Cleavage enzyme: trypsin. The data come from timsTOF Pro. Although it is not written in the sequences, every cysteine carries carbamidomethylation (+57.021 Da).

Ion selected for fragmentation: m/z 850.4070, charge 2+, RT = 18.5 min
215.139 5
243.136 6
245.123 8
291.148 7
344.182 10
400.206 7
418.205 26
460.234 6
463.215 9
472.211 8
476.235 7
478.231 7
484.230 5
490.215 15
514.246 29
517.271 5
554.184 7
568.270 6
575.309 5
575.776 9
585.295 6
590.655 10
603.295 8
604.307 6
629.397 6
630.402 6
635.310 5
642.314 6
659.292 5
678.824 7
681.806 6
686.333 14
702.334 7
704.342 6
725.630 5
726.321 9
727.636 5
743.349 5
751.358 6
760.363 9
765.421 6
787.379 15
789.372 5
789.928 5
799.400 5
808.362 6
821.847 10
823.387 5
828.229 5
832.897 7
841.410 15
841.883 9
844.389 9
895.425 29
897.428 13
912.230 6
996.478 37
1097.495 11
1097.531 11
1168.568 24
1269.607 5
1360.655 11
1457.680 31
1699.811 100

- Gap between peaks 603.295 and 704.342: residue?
  The gap equals 101.047 and corresponds to threonine (T), which has a residue mass of 101.048.

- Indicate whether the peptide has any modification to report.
  No, none to report.

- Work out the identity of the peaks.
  {"y3 +QDR": 418.205, "y4 +V": 517.271, "y8": 895.425, "y9 +T": 996.478, "y10 +T": 1097.531, "y11 +A": 1168.568, "y12 +T": 1269.607, "y12 2+": 635.310, "y13 2+ +S": 678.824, "y14 +T": 1457.680, "b2 +LE": 243.136, "b3 +T": 344.182, "b6 +STA": 603.295, "b7 +T": 704.342, "y11-H2O 2+": 575.776, "b5-H2O": 514.246, "b6-H2O": 585.295, "b7-H2O": 686.333, "b8-H2O": 787.379, "b9-H2O": 844.389, "a2": 215.139, "p-H2O 2+": 841.410, "p-NH3 2+": 841.883, "p": 1699.811}

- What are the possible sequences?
  1. LETSTATTGGTYVQDR (prob. 99%)

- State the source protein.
  OAR protein (CCNA_00974, A0A0H3C6X0), residues 331 to 346.

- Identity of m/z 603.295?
  mz=603.295; ion=b6; description=the first 6 residues (LETSTA), charge 1+